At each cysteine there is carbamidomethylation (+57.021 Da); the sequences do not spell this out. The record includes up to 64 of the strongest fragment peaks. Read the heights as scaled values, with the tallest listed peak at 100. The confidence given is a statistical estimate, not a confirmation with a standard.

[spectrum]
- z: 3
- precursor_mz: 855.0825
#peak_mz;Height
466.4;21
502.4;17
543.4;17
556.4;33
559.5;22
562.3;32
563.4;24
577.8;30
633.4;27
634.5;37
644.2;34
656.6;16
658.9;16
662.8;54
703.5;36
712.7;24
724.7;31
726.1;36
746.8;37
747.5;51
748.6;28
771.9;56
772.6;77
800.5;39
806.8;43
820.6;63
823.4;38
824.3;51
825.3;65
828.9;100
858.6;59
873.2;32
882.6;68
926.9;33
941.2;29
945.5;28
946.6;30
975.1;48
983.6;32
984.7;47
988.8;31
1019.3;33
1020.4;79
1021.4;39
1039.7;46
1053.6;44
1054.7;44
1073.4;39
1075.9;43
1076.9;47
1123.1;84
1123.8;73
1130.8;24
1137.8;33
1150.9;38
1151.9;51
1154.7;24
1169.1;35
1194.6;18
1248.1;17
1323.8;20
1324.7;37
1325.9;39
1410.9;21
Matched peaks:
mz,ion
703.5,y6
800.5,y7
1020.4,y9
975.1,y17(2+)
502.4,b5
658.9,b12(2+)
772.6,b14(2+)
882.6,b16(2+)
988.8,b18(2+)
1137.8,b21(2+)
1021.4,y9 13C
Possible identities:
  ITAQ[Deamidated]SIEELCAVNLYGPDAQVDR - 0.60
Neutral mass: 2562.226 Da

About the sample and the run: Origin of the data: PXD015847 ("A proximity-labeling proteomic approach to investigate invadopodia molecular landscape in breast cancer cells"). organism=Homo sapiens. Sample details: strain: MDA-MB-231; material: cells; extract: avidin pulldown of biotinylated proteins. Digestion: trypsin. Which instrument? LTQ Orbitrap Velos. Expect fragment mass errors of up to 0.5 m/z.